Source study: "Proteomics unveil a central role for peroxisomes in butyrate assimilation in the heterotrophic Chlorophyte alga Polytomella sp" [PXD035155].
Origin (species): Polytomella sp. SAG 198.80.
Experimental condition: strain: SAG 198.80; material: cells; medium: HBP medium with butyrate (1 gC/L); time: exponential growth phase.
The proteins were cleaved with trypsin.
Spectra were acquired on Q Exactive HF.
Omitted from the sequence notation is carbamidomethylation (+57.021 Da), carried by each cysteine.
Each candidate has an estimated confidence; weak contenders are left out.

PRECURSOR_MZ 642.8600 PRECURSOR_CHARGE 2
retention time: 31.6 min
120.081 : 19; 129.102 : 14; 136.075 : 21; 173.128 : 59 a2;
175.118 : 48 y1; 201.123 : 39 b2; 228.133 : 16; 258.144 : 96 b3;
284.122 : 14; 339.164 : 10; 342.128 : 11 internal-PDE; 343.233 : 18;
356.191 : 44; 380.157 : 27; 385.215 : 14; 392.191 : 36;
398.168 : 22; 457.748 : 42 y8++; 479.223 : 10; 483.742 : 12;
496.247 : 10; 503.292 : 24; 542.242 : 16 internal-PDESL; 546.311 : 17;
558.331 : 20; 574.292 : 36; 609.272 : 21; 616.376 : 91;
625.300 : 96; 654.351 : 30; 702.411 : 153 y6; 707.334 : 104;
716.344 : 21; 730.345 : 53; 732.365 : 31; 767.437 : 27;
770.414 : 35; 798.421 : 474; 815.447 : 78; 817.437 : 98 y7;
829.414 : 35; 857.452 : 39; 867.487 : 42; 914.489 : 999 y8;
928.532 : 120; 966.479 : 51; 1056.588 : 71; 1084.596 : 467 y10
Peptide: TVGLPDESLVVR 0.99
PTMs: none; Calculated mass: 1283.7085 Da; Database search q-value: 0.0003; Protein: assimilatory sulfite reductase (ferredoxin) (PPAR00522_LOCUS3157, A0A7S0UMK6); Observed mass: 1283.705 Da; Stretches of unproven order: T1-V2, E7-V11